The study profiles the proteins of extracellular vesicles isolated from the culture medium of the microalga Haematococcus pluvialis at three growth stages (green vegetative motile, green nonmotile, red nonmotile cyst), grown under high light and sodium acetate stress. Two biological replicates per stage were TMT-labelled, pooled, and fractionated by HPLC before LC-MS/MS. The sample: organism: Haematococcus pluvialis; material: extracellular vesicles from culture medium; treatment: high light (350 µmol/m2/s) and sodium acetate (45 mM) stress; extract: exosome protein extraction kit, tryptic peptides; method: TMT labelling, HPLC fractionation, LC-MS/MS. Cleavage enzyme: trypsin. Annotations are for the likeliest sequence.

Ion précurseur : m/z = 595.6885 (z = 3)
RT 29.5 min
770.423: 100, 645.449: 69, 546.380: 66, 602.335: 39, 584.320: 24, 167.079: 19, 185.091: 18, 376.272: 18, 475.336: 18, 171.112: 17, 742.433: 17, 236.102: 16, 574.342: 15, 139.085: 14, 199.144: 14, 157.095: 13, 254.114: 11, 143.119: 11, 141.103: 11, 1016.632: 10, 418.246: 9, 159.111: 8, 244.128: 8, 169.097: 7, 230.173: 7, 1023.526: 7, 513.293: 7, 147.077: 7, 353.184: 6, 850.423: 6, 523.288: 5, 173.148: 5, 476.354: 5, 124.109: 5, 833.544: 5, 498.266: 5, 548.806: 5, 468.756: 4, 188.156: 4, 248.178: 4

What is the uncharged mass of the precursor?
From (m/z − 1.00728) × 3 we get 1784.044 Da.

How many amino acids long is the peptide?
Number of residues: 14.

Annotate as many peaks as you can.
770.423 → b6
645.449 → y4
546.380 → y3
602.335 → b4
584.320 → b4-H2O
185.091 → PS internal
376.272 → y1
475.336 → y2
171.112 → VA internal
742.433 → a6
574.342 → a4
199.144 → VV internal
143.119 → VA-CO internal
141.103 → PA-CO internal
418.246 → b2
169.097 → PA internal
1023.526 → b9-H2O
353.184 → PSPA internal

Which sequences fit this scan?
[TMT6plex]-STPSPAPSSVVAVK[TMT6plex] (prob. 99%)

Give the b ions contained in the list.
b2, b4 and b6.

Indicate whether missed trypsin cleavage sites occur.
No, none.

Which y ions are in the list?
y1, y2, y3 and y4.